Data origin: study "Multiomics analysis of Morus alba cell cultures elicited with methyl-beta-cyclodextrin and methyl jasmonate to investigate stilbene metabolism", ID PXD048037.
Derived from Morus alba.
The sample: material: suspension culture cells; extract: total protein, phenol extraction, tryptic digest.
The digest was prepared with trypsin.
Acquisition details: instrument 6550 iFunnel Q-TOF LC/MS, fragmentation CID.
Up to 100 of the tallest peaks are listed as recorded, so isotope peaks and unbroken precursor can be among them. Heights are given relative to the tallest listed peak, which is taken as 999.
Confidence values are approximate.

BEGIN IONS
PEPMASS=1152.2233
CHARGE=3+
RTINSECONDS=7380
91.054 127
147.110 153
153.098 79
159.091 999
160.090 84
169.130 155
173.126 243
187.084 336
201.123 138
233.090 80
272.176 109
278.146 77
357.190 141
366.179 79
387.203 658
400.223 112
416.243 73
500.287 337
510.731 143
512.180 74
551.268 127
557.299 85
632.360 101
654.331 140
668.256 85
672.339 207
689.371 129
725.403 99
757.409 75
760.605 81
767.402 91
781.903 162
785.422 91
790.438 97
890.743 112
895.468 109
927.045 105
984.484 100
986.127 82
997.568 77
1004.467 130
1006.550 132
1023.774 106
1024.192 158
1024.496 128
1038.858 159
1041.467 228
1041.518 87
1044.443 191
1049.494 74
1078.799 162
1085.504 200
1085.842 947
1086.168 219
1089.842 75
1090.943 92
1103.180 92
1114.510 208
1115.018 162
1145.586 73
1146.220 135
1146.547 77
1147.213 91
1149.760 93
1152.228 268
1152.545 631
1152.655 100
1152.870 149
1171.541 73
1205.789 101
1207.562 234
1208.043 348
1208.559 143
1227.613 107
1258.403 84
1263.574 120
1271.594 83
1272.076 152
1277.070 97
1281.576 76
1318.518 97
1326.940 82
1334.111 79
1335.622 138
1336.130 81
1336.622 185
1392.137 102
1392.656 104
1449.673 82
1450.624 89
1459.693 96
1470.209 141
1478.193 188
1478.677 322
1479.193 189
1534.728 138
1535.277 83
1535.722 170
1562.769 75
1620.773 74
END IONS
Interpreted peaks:
159.091,immonium W
387.203,b3
500.287,b4
173.126,a2
1207.562,y21^2
1114.510,y20^2
672.339,b6
1478.193,y26^2
1336.622,y13 iso1
1115.018,y20^2 iso1
147.110,y1
357.190,int WIG
654.331,b6-H2O
1534.728,y27^2
1335.622,y13
201.123,b2
1146.220,parent-H2O^3
689.371,y7
1024.496,b9-NH3
895.468,b8-H2O
1227.613,b10
1392.137,y24^2
632.360,y6
984.484,y18^2
790.438,y8
785.422,b7
767.402,b7-H2O
1041.518,b9
557.299,b5
1271.594,y22^2
1449.673,y25^2
1146.547,parent-H2O^3 iso1
1145.586,y11
What it could be:
  SLWIGDLQQWMEENYLISCFAHTGEALTAK (0.99)
Formula: C156H232N38O47S2; Error: +3.1 ppm; Cleavages seen: 16 of 29; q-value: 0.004; Neutral mass: 3453.648 Da